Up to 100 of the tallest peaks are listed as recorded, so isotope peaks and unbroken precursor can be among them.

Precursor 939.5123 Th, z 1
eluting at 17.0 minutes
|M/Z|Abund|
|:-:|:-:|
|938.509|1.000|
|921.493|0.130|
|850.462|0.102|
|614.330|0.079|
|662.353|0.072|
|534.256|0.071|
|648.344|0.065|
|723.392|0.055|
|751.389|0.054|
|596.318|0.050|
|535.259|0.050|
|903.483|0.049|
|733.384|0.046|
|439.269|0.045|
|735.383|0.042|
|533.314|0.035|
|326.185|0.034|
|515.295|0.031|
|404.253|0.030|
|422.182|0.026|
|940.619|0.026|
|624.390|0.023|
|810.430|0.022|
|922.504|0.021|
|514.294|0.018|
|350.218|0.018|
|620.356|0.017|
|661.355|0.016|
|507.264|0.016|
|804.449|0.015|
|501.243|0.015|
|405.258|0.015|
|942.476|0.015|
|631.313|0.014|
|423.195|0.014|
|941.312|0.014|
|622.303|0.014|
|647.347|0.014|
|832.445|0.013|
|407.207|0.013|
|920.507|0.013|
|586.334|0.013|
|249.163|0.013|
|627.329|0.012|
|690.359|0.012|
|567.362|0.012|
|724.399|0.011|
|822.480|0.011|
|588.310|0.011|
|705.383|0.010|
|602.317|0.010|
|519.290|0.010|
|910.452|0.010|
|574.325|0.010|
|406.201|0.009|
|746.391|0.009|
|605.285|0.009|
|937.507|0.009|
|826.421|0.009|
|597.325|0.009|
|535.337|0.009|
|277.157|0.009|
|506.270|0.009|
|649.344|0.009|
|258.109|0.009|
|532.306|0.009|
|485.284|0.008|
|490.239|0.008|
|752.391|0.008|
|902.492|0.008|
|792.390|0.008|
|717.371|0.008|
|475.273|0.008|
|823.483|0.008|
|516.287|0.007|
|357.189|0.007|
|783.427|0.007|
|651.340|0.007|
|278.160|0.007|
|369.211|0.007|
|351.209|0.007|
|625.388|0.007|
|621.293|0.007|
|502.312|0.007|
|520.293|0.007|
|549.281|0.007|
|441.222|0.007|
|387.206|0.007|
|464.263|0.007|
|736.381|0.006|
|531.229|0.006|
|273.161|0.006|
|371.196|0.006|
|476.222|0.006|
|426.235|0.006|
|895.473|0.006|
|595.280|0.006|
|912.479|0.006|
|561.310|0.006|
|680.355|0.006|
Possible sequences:
  EWGKLHVA: 99%
Calculated monoisotopic mass: 938.4974 Da | Matched intensity: 26% | Bonds covered: 6 of 7 | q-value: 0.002 | Source protein: Plectin (PLEC, Q15149) | Position in protein: 506-513 | Protein's organism: Homo sapiens | Residues the ladder does not order: E1-W2
Marked peaks:
| m/z | ion |
|---|---|
| 921.493 | precursor-18 |
| 850.462 | b7 |
| 614.330 | b5 |
| 723.392 | a6 |
| 751.389 | b6 |
| 596.318 | b5-18 |
| 733.384 | b6-18 |
| 439.269 | y4 |
| 326.185 | y3 |
| 624.390 | y6 |
| 922.504 | precursor-18+i |
| 350.218 | int(LHV) |
| 501.243 | b4 |
| 832.445 | b7-18 |
| 586.334 | a5 |
| 567.362 | y5 |
| 724.399 | a6+i |
| 597.325 | b5-18+i |
| 485.284 | int(WGKL) |
| 752.391 | b6+i |
| 625.388 | y6+i |

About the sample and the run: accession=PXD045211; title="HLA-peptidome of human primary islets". Species sampled: Homo sapiens. Sample details: material: pancreatic islets; clinical group: non-diabetic donor; treatment: none (untreated); extract: HLA class I-bound peptides (W6/32 immunoprecipitation). The analysis was done without digesting the sample with a protease. Note that the instrument was timsTOF SCP.